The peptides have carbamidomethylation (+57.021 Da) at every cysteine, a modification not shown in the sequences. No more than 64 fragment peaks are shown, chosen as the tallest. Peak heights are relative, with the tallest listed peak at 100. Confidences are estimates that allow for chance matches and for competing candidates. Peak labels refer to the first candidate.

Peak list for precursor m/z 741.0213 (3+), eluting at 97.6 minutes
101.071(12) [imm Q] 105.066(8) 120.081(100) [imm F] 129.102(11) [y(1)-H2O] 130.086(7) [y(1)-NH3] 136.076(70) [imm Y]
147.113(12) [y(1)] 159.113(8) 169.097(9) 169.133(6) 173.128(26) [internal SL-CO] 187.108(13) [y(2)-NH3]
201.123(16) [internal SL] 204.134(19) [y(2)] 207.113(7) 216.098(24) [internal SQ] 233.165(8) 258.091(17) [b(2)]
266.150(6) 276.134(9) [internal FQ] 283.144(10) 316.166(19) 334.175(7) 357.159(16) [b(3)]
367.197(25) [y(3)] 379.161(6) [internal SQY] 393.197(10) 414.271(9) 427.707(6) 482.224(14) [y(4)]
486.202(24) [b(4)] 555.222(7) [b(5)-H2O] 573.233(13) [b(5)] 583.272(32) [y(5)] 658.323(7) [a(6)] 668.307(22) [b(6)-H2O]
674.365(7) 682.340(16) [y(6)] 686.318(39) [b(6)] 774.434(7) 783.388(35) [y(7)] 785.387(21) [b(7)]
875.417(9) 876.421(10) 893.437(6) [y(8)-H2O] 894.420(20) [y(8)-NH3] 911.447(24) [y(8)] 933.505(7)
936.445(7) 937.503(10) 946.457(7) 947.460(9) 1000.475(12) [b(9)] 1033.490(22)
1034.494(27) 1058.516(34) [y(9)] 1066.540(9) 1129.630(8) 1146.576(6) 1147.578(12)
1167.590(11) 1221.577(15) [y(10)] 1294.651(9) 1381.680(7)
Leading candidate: PCVESLVSQYFQTVTDYGK (99%)
Modified residues: only the fixed ones
Monoisotopic mass: 2220.0409 Da
Organism: Homo sapiens
Residues the ladder does not order: P1-C2, S8-Q9

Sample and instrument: The specimen is from Homo sapiens. Conditions of this sample: extract: depleted plasma, basic reversed-phase peptide fraction; fraction: 6. Fragmentation | HCD.